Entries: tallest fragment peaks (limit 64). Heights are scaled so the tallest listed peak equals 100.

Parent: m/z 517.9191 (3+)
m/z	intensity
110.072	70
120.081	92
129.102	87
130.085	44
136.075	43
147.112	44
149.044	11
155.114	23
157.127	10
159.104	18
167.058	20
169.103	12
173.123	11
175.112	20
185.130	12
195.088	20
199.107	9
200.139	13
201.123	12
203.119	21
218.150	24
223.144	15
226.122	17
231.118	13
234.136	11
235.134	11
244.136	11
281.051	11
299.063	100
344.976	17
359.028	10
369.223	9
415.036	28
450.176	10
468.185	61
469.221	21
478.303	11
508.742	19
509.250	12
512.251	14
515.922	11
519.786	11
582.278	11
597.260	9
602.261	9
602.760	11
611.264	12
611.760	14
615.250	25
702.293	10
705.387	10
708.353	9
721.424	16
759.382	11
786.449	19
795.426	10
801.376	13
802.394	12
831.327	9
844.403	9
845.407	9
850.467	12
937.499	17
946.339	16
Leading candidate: HGGSEFSEDKFIAK - almost certain
PTMs: none | Formula: C69H102N18O23 | Intensity explained: 49% | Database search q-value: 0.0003
Interpreted peaks:
110.072	70	imm. H
120.081	92	imm. F
129.102	87	y1-H2O
130.085	44	y1-NH3
136.075	43	?
147.112	44	y1
149.044	11	?
155.114	23	?
157.127	10	?
159.104	18	?
167.058	20	?
169.103	12	?
173.123	11	?
175.112	20	?
185.130	12	internal-IA
195.088	20	b2
199.107	9	?
200.139	13	y2-H2O
201.123	12	y2-NH3
203.119	21	?
218.150	24	y2
223.144	15	?
226.122	17	?
231.118	13	?
234.136	11	?
235.134	11	?
244.136	11	?
281.051	11	?
299.063	100	?
344.976	17	?
359.028	10	?
369.223	9	?
415.036	28	?
450.176	10	b5-H2O
468.185	61	b5
469.221	21	?
478.303	11	y4
508.742	19	?
509.250	12	?
512.251	14	parent-NH3 3+
515.922	11	?
519.786	11	?
582.278	11	?
597.260	9	?
602.261	9	b11-H2O 2+
602.760	11	b11-H2O 2+ isotope
611.264	12	b11 2+
611.760	14	?
615.250	25	b6
702.293	10	b7
705.387	10	?
708.353	9	?
721.424	16	y6
759.382	11	?
786.449	19	?
795.426	10	?
801.376	13	?
802.394	12	?
831.327	9	b8
844.403	9	?
845.407	9	?
850.467	12	y7
937.499	17	y8
946.339	16	?

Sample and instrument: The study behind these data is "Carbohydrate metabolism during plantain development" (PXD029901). organism=Musa AAB Group. Lyophilized fruit pulp; phenol extraction with ammonium acetate precipitation; 20 µg protein trypsin digested, C18 spin column cleanup; Ultimate 3000 UPLC with Q Exactive Orbitrap; label-free quantification in Progenesis with Mascot search. Sample details: material: fruit pulp; extract: phenol extraction, ammonium acetate precipitation, tryptic digest. Proteolysis was carried out with trypsin. Acquisition was done on Q Exactive.